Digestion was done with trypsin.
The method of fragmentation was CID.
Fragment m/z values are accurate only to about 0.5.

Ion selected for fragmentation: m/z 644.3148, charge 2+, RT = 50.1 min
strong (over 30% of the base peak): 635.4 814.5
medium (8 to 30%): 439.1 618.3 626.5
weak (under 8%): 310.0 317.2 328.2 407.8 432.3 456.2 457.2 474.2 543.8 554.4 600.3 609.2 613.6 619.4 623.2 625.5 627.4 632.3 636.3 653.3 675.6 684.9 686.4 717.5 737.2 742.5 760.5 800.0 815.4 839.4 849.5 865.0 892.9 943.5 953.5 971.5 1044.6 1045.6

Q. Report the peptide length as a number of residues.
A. 11 amino acid residues.

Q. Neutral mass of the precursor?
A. Mass (neutral) 1286.615 Da, computed as (m/z − 1.00728) × 2.

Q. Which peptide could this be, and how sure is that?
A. QDTEPVWDGIK, very high, 99%

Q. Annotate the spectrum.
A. 328.2 b3-NH3+, 407.8 y7++, 432.3 y4+, 456.2 b4-H2O+, 474.2 b4+, 618.3 y5+, 619.4 y5+ 13C, 635.4 p-H2O++, 814.5 y7+, 815.4 y7+ 13C, 839.4 b7-NH3+, 943.5 y8+, 953.5 b8-H2O+, 971.5 b8+, 1044.6 y9+, 1045.6 y9+ 13C